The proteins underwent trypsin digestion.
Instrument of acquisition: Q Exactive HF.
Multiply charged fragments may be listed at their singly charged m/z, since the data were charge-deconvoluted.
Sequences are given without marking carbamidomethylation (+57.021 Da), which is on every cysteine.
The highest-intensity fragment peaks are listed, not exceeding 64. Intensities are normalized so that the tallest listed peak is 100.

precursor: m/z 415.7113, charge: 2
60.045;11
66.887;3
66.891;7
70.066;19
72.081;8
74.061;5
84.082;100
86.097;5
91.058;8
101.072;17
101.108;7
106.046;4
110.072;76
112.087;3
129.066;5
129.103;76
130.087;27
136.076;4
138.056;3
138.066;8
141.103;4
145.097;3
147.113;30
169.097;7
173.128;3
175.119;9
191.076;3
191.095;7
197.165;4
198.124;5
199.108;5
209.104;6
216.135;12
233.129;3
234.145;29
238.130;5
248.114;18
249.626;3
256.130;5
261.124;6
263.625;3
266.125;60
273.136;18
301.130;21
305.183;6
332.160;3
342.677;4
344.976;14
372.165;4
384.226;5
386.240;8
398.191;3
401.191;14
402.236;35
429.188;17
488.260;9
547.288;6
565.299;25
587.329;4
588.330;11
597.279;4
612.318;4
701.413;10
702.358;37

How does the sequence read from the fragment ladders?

The precursor ion at m/z 415.7113 carries charge 2+, so its neutral mass is 829.408 Da.

y-ion ladder, read starting at the C-terminus, from H2O plus a proton (19.018):
y1 147.113: +128.095 = K
y2 234.145: +87.032 = S
y3 305.183: +71.038 = A
y4 402.236: +97.053 = P
y5 565.299: +163.063 = Y
y6 702.358: +137.059 = H
Intact peptide (MH+) less the final y ion: 128.06 = tentatively Q, or A + G, order unknown

b ladder (N-terminus first), start = proton (1.007):
b 129.066: +128.059 = tentatively Q, or A + G, order unknown
b 266.125: +137.059 = H
b 429.188: +163.063 = Y
b 597.279: +168.091 = tentatively A + P, order unknown
Step from the last b ion to MH+ less water: 215.13 = tentatively K + S, order unknown

That gives (128.059 Da)HYPASK; these steps do not settle the rest.

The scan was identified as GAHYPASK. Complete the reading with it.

GA weighs 128.059, for the gap of 128.059.
Calculated mass 829.408 Da; observed 829.408 Da.

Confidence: 0.99
Interpreted peaks:
60.045: Imm-S
70.066: Imm-P
84.082: Imm-K-17
101.072: a2
101.108: Imm-K
110.072: Imm-H
129.066: b2
129.103: y1-18
130.087: y1-17
136.076: Imm-Y
141.103: int PA-28
147.113: y1
169.097: int PA
209.104: int AH
216.135: y2-18
233.129: int YP-28
234.145: y2
238.130: a3
248.114: b3-18
256.130: int PAS
261.124: int YP
263.625: b5^2
266.125: b3
273.136: int HY-28
301.130: int HY
305.183: y3
332.160: int YPA
342.677: y6-18^2
372.165: int AHY
384.226: y4-18
401.191: a4
402.236: y4
429.188: b4
547.288: y5-18
565.299: y5
597.279: b6
702.358: y6